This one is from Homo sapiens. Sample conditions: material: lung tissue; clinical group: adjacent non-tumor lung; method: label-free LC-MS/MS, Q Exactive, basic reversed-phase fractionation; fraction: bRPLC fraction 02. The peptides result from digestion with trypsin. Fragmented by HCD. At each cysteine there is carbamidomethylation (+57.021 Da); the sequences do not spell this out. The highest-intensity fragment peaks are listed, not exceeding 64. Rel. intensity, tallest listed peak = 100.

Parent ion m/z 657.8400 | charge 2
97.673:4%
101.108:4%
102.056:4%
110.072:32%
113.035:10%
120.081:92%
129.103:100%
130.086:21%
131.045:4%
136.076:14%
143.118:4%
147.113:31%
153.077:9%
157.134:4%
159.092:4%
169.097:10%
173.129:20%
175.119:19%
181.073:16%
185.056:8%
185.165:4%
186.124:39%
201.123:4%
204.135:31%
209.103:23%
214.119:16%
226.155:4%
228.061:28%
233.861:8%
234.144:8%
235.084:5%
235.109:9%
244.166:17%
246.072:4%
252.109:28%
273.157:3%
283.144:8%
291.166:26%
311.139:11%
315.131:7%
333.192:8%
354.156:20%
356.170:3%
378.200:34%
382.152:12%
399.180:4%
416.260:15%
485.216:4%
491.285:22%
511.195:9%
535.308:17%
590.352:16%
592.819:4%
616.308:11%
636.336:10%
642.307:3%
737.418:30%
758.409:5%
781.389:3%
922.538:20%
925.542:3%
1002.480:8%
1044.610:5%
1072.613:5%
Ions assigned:
- 147.113: y1 +K
- 204.135: y2 +G
- 291.166: y3 +S
- 378.200: y4 +S
- 491.285: y5 +L
- 590.352: y6 +V
- 737.418: y7 +F
- 922.538: y9 +GK
- 535.308: y10 2+ +F
- 592.819: y11 2+ +D
- 131.045: b1 +(carb)-S
- 246.072: b2 +D
- 129.103: y1-H2O
- 130.086: y1-NH3
- 186.124: y2-H2O
- 273.157: y3-H2O
- 228.061: b2-H2O
- 173.129: int(LS-CO)
- 201.123: int(LS)
- 333.192: int(FGK)
- 101.108: imm K
- 120.081: imm F
Proposed peptide: (carb)-SDFGKFVLSSGK, probability 99%
Mods: carbamylation on the N-terminus | Molecular formula: C59H91N15O19 | Calculated monoisotopic mass: 1313.6616 Da | Explained intensity: 58% | Backbone bonds with an ion: 10 of 11 | Source protein: Calreticulin (CALR, P27797) | Residues: 44-55 | Organism: Homo sapiens